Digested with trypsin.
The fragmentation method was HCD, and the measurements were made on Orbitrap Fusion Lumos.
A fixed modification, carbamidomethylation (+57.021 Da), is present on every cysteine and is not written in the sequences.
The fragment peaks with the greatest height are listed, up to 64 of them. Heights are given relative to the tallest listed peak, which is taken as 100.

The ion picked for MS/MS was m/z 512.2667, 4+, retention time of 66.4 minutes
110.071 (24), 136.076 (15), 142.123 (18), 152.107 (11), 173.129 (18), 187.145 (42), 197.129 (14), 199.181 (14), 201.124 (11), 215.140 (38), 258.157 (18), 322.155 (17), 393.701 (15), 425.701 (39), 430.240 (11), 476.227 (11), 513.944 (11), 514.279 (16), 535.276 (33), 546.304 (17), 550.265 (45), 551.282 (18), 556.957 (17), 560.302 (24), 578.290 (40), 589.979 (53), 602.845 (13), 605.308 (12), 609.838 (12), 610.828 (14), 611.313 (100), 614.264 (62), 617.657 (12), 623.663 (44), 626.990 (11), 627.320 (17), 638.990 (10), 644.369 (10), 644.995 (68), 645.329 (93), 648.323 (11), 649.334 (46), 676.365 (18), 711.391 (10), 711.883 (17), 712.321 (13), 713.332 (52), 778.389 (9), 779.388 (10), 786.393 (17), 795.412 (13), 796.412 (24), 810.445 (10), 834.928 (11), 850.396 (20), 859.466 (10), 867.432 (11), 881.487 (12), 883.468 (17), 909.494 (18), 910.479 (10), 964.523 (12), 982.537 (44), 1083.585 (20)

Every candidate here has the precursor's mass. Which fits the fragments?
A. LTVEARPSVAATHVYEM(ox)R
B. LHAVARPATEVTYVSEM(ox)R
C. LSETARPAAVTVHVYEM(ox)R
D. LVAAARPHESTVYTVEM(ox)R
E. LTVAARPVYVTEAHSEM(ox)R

A, LTVEARPSVAATHVYEM(ox)R.

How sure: 99%
Assigned peaks: imm. H (110.071) | imm. Y (136.076) | a2 (187.145) | b2-H2O (197.129) | b2 (215.140) | y2-CH4SO (258.157) | y2 (322.155) | y6-CH4SO^2 (393.701) | y6^2 (425.701) | y7^2 (476.227) | y14^3 (535.276) | y4-CH4SO (550.265) | y15^3 (578.290) | y16^3 (611.313) | y4 (614.264) | y17^3 (644.995) | y17^3 M+1 (645.329) | y5-CH4SO (649.334) | y5 (713.332) | y6-CH4SO (786.393) | y6 (850.396)